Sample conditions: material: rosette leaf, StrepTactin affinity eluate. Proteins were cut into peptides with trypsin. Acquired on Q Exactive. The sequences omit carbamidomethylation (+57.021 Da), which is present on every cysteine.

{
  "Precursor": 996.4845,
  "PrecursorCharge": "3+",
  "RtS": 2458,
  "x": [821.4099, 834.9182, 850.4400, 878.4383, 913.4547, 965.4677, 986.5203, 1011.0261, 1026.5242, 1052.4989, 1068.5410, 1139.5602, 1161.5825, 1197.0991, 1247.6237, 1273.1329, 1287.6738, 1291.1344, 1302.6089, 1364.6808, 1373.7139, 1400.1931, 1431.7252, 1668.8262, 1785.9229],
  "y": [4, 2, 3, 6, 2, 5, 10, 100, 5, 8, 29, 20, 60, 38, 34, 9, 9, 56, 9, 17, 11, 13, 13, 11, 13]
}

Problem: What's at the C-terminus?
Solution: R (arginine).

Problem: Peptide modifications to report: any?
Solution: No.

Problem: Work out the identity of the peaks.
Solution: 821.4099 y(7); 878.4383 y(8) +G; 965.4677 y(9) +S; 1052.4989 y(10) +S; 1302.6089 y(12) +YS; 1668.8262 y(16); 834.9182 y(16)²⁺; 1011.0261 y(19)²⁺ +PVR; 1068.5410 y(20)²⁺ +D; 1161.5825 y(21)²⁺ +W; 1197.0991 y(22)²⁺ +A; 1247.6237 y(23)²⁺ +T; 1291.1344 y(24)²⁺ +S; 1364.6808 y(25)²⁺ +F; 1400.1931 y(26)²⁺ +A

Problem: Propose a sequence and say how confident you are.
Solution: GMAFSTAWDPVRPGIVYSSSGPTFATER (99%)

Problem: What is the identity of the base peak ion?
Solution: m/z 1011.0261 is due to y(19)²⁺, that is, the last 19 residues (PVRPGIVYSSSGPTFATER), charge 2+.

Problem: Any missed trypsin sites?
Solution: It has none.